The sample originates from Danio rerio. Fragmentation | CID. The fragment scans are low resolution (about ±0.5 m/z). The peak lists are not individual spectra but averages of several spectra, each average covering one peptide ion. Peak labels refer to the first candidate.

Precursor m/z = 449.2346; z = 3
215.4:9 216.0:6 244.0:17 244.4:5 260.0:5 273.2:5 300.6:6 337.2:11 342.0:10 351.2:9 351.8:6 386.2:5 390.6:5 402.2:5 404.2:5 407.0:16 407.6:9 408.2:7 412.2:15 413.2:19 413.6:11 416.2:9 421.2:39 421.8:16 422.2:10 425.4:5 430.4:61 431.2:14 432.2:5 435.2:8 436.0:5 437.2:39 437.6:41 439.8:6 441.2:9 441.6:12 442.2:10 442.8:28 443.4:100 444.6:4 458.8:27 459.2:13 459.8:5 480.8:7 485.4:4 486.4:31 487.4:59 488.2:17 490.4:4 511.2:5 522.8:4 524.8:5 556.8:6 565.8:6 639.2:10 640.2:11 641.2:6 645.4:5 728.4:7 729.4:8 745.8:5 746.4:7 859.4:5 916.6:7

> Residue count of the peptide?
It has 13 residues.

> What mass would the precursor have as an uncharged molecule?
Neutral mass: 1344.682 Da; formula: (m/z − 1.00728) × 3.

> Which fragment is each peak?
[(487.4, "y5"), (351.2, "y7^2"), (480.8, "y9^2"), (565.8, "y11^2"), (216.0, "b2"), (273.2, "b3"), (386.2, "b4"), (485.4, "b5"), (645.4, "b6"), (746.4, "b7"), (859.4, "b8"), (916.6, "b9"), (458.8, "b9^2"), (412.2, "y4-H2O"), (413.2, "y4-NH3"), (421.2, "b8-H2O^2"), (244.0, "y2-H2O or y5^2"), (430.4, "b8^2 or y4"), (443.4, "parent-H2O^3"), (488.2, "y5+i")]

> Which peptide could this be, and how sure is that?
NTGIVC(+57.02)TLGPASR - 99%